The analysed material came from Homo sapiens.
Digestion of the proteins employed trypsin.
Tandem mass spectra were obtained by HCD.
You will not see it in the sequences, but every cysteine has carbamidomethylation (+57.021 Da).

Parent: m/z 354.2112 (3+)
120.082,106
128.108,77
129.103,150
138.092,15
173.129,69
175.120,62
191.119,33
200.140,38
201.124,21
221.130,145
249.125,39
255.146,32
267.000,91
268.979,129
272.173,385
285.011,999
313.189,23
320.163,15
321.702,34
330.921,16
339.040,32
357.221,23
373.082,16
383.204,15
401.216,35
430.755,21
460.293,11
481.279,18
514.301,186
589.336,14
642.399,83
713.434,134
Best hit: VTFAKLEPR
Confidence in the match: 0.99
Mass error: +3.8 ppm
From protein: Synaptotagmin-16 (SYT16, Q17RD7)
Protein positions: 418-426
Measured neutral mass: 1059.612 Da
Order not shown by the fragments: none
Labelled peaks:
120.082,106 "imm. F"
128.108,77 "n/a"
129.103,150 "n/a"
138.092,15 "n/a"
173.129,69 "a2"
175.120,62 "y1"
191.119,33 "n/a"
200.140,38 "int(AK)"
201.124,21 "b2"
221.130,145 "int(TF-CO)"
249.125,39 "int(TF)"
255.146,32 "y2-NH3"
267.000,91 "n/a"
268.979,129 "n/a"
272.173,385 "y2"
285.011,999 "n/a"
313.189,23 "y5-NH3++"
320.163,15 "int(TFA)"
321.702,34 "y5++"
330.921,16 "n/a"
339.040,32 "n/a"
357.221,23 "y6++"
373.082,16 "n/a"
383.204,15 "y3-H2O"
401.216,35 "y3"
430.755,21 "y7++"
460.293,11 "int(FAKL)"
481.279,18 "y8++"
514.301,186 "y4"
589.336,14 "n/a"
642.399,83 "y5"
713.434,134 "y6"